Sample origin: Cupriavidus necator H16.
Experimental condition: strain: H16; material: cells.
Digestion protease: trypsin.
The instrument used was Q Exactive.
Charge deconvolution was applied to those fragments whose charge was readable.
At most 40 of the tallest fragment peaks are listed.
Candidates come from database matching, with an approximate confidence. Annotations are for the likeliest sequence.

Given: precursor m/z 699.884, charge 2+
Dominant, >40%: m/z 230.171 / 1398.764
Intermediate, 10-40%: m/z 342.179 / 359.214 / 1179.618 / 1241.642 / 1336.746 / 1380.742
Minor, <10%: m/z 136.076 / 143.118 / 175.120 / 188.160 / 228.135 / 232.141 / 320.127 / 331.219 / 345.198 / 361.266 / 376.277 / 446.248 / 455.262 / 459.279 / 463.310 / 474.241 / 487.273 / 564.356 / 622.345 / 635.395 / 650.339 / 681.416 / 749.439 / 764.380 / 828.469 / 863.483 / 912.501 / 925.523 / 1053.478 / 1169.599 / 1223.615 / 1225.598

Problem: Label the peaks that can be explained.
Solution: 136.076 -> imm(Y), 230.171 -> cleaved tag, 331.219 -> a(1), 359.214 -> b(1), 376.277 -> y(1), 459.279 -> a(2), 463.310 -> y(2), 487.273 -> b(2), 564.356 -> y(3), 622.345 -> a(3), 635.395 -> y(4), 650.339 -> b(3), 749.439 -> y(5), 764.380 -> b(4), 912.501 -> y(6), 1398.764 -> p

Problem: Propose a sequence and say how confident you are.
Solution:
- [TMT6plex]-EQYNATSK[TMT6plex] 99%

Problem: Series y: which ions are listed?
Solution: y1, y2, y3, y4, y5 and y6.